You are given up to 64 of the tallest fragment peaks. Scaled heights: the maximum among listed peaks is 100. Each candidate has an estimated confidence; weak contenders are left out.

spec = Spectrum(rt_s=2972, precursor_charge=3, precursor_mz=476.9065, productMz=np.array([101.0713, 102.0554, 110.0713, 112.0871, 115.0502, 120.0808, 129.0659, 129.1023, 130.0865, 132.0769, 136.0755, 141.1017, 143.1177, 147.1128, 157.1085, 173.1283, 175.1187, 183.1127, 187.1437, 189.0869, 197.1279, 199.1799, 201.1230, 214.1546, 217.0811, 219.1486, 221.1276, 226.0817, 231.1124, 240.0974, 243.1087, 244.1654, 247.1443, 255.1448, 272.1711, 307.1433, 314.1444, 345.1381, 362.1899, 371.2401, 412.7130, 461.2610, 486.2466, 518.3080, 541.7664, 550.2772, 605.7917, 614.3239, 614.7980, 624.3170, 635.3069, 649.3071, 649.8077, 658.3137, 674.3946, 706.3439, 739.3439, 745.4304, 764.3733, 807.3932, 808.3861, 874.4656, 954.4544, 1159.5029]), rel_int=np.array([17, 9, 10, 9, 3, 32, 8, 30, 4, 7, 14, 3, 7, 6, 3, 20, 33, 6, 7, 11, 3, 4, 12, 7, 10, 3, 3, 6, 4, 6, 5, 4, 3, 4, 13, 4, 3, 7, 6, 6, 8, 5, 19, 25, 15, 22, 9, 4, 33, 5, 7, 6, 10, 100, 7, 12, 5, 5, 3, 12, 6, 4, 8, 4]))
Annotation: y1 (175.1187); y6 2+ (412.7130); y7 2+ (486.2466); y8 2+ (550.2772); y9 2+ (614.7980); y10 2+ (658.3137); b2 (201.1230); y1-H2O (157.1085); y3-NH3 (461.2610); y6-NH3 (807.3932); y7-NH3 (954.4544); y8-NH3 2+ (541.7664); y9-H2O 2+ (605.7917); y10-H2O 2+ (649.3071); b2-H2O (183.1127); a2 (173.1283); internal SE-CO (189.0869); internal SE (217.0811); internal SEQ (345.1381); immonium Q (101.0713); immonium E (102.0554); immonium R-NH3 (112.0871); immonium F (120.0808)
Candidates:
1. ISEQFSAM[Carbamidomethyl]FRR: 70%
Neutral mass: 1427.698 Da

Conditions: Sample species: Mus musculus. The sample: strain: C57BL/6; material: forebrain; time: postnatal day 0; genotype: wild type; treatment: Ythdf2 antibody pull-down; extract: co-immunoprecipitation, in-gel digest. Digest: trypsin. MS/MS on Q Exactive Plus, fragmentation by HCD.